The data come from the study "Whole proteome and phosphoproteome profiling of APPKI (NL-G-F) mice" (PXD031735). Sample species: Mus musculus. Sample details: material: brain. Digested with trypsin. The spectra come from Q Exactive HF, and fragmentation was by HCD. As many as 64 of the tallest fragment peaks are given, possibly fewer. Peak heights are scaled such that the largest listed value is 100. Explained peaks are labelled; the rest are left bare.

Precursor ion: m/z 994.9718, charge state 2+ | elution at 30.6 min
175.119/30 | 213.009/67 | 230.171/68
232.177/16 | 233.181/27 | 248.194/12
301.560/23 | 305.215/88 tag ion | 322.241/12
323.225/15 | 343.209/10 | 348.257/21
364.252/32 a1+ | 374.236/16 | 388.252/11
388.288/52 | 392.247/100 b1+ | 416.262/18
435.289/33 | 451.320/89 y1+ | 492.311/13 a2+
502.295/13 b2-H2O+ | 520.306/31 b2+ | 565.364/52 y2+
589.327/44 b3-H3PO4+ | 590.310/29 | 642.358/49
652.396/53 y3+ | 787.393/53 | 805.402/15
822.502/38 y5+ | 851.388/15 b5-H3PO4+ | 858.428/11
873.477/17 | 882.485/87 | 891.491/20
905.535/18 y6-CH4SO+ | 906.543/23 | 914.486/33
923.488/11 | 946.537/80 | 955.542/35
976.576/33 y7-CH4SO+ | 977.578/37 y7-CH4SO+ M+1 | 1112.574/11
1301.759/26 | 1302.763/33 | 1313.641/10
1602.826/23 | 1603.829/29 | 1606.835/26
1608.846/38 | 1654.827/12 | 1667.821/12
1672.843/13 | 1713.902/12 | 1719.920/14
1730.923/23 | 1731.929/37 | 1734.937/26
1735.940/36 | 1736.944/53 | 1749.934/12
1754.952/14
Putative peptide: [TMTpro]-SQS[Phospho]M[Oxidation]DAM[Oxidation]GLSNK[TMTpro] (confident, 99%)
Calculated monoisotopic mass: 1987.9241 Da
From protein: Rap1 GTPase-activating protein 1 (Rap1gap, A2ALS5)
Residues: 439-450
Residues the ladder does not order: S3-M7, G8-L9